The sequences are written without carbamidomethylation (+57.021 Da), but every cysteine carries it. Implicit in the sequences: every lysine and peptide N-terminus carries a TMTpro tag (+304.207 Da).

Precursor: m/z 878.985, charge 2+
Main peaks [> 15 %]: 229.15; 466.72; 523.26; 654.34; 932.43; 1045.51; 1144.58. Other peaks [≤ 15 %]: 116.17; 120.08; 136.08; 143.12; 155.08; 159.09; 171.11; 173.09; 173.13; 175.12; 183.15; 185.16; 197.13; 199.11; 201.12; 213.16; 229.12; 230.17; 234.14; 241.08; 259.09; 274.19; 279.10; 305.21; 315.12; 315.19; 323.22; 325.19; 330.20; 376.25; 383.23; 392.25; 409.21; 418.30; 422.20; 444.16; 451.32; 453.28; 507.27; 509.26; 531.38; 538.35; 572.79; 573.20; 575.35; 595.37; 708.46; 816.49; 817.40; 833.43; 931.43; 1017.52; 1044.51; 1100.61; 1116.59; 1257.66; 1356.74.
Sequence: SDFYDIVLVATPL
Match probability: 0.99
Mods: only the fixed ones
Chemical formula: C77[13C]7H130N14[15N]2O24
Calculated monoisotopic mass: 1755.9619 Da
Explained intensity: 71%
Cleavages seen: 11 of 12
Assigned peaks: y2 (229.15), y3 (330.20), b1 (392.25), b2 (507.27), b3 (654.34), b4 (817.40), b5 (932.43), b6 (1045.51), b7 (1144.58), b8 (1257.66), b9 (1356.74), y4-H2O (383.23), a6 (1017.52), a7 (1116.59), int. VA-CO (143.12), int. AT-H2O (155.08), int. VA (171.11), int. AT (173.09), int. IV-CO (185.16), int. TP (199.11), int. DI-CO (201.12), int. IV (213.16), int. DI (229.12), int. YD (279.10), immonium F (120.08), immonium Y (136.08), tag ion (305.21)

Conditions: The sample comes from Homo sapiens. The digestion used trypsin. The peptide ions were fragmented by HCD; the mass spectrometer was Orbitrap Exploris 480.